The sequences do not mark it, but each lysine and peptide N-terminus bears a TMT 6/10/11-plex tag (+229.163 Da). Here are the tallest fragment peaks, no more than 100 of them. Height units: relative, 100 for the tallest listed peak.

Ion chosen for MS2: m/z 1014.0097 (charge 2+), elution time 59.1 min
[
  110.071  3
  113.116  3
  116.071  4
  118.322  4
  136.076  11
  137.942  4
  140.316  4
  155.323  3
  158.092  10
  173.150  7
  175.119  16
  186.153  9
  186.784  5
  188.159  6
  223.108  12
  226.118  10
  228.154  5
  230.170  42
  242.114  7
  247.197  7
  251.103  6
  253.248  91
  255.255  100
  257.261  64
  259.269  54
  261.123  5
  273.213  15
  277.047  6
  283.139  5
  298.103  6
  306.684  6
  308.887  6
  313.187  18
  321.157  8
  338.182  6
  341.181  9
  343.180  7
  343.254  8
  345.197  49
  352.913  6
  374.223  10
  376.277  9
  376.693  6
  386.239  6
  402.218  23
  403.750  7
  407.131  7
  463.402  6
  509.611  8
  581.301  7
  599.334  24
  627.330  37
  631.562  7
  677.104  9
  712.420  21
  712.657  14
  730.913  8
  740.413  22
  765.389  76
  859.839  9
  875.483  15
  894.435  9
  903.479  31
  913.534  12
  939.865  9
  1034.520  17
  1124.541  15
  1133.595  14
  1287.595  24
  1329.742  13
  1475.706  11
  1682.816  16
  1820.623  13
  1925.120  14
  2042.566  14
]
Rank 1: DGPQLYMVEPSGVSYR
Confidence: confident, 99%
PTMs: only the fixed ones; Molecular formula: C87[13C]4H140N21[15N]O28S; Calculated monoisotopic mass: 2026.0033 Da; Precursor mass error: +0.8 ppm; Species: Pisum sativum; Neutral mass: 2026.005 Da
Fragment matches:
765.389  y7
345.197  b1
230.170  intact tag
627.330  b4
903.479  b6
1287.595  y11
599.334  a4
402.218  b2
740.413  b5
712.420  a5
1034.520  b7
1682.816  y15
175.119  y1
875.483  a6
1124.541  y10
1133.595  b8
136.076  Y immonium
374.223  a2
158.092  y1-NH3
341.181  int. PSGV
894.435  y8
321.157  y2-NH3
242.114  int. PSG
581.301  y5
338.182  y2
283.139  int. GPQ

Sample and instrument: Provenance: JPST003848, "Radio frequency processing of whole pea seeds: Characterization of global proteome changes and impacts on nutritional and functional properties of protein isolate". The sample comes from Lathyrus oleraceus subsp. oleraceus. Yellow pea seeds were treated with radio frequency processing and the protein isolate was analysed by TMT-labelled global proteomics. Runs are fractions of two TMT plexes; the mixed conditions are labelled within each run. Sample conditions: material: seed protein isolate. The protease here was trypsin. Instrument of acquisition: Q Exactive.